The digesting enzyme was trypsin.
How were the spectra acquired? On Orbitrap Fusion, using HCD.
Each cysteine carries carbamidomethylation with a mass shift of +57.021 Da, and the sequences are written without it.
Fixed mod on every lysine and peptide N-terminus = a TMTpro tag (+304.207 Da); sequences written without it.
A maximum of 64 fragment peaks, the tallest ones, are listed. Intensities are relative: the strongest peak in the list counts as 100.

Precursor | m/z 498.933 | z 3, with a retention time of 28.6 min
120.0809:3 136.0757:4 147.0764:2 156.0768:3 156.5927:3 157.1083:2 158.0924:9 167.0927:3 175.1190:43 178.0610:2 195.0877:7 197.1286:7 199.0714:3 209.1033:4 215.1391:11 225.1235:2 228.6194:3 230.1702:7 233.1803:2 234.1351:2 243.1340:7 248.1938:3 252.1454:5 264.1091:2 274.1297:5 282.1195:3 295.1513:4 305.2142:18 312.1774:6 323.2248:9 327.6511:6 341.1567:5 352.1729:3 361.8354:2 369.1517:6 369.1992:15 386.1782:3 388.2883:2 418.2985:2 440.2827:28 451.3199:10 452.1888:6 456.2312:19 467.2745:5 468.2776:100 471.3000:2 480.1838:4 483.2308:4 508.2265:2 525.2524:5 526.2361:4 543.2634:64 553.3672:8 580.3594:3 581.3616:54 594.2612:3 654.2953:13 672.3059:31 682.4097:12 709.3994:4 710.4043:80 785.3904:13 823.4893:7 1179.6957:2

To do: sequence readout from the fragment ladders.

Precursor m/z 498.933, charge 3+, neutral mass 1493.777 Da.

y series, reading in from the C-terminus, initial value water plus a proton (19.018):
y1 175.1190: +156.1012 = R
y2 312.1774: +137.0584 = H
y3 369.1992: +57.0218 = G
y4 456.2312: +87.0320 = S
y5 543.2634: +87.0322 = S
y6 672.3059: +129.0425 = E
y7 785.3904: +113.0845 = L/I
Whole peptide (MH+) minus the last y ion: 709.39 = a gap that this step does not resolve

The b series goes from the N-terminus, and its starting value is a proton (1.007):
b1 468.2776: +467.2703 = Y with the terminal +304.21
b2 581.3616: +113.0840 = L/I
b3 710.4043: +129.0427 = E
b4 823.4893: +113.0850 = L/I

The matched peptide is YLELESSGHR, calculated mass 1493.780 Da. The ladders do not distinguish L from I.

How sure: 0.99
Peak labels: 136.0757 = immonium Y, 156.5927 = y2²⁺, 157.1083 = y1-H2O, 158.0924 = y1-NH3, 167.0927 = internal-GH-CO, 175.1190 = y1, 195.0877 = internal-GH, 215.1391 = internal-LE-CO, 225.1235 = internal-LE-H2O, 228.6194 = y4²⁺, 243.1340 = internal-LE, 264.1091 = internal-SGH-H2O, 282.1195 = internal-SGH, 295.1513 = y2-NH3, 305.2142 = tag ion, 312.1774 = y2, 327.6511 = y6-H2O²⁺, 352.1729 = y3-NH3, 369.1517 = internal-SSGH, 369.1992 = y3, 440.2827 = a1, 456.2312 = y4, 468.2776 = b1, 525.2524 = y5-H2O, 526.2361 = y5-NH3, 543.2634 = y5, 553.3672 = a2, 581.3616 = b2, 654.2953 = y6-H2O, 672.3059 = y6, 682.4097 = a3, 710.4043 = b3, 785.3904 = y7, 823.4893 = b4